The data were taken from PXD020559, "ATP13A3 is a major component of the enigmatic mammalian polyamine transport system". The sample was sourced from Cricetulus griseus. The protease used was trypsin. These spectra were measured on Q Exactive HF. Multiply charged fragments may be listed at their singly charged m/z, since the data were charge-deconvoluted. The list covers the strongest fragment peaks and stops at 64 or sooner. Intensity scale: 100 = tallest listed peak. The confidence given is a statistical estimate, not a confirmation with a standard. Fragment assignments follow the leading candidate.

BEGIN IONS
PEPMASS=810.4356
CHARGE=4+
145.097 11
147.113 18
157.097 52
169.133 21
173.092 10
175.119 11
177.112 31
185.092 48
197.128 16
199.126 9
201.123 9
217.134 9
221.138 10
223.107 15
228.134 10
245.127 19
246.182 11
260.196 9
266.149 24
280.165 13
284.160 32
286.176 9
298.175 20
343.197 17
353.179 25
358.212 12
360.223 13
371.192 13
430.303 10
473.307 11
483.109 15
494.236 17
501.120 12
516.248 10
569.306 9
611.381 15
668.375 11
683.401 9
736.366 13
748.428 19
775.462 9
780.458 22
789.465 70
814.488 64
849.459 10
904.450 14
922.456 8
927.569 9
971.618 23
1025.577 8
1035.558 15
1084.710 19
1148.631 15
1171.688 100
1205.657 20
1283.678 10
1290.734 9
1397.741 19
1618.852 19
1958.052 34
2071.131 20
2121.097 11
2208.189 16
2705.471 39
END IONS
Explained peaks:
ion	m/z
y1 +K	147.11
y2 +V	246.18
y3 +N	360.22
y4 +L	473.31
y7 +PMI	814.49
y8 +L	927.57
y10 +PF	1171.69
y17	1958.05
y18 +L	2071.13
y19 +H	2208.19
y24	2705.47
b2 +SP	185.09
b3 +V	284.16
b4 +S	371.19
y3-NH3	343.20
b3-H2O	266.15
b4-H2O	353.18
b5-H2O	516.25
a2	157.10
internal PV-CO	169.13
internal PV	197.13
internal SL	201.12
internal PF-CO	217.13
internal LN	228.13
internal PF	245.13
internal PSL-H2O	280.17
internal PSL	298.18
internal PFL	358.21
internal PMILN	569.31
internal PMILNV	668.38
Peptide call: SPVSYPSLLSHLTSSFLNHPFLPMILNVK
Match probability: 99%
Could also be: -
Calculated mass: 3237.7260 Da
Matched intensity: 57%
Bond coverage: 14 of 28
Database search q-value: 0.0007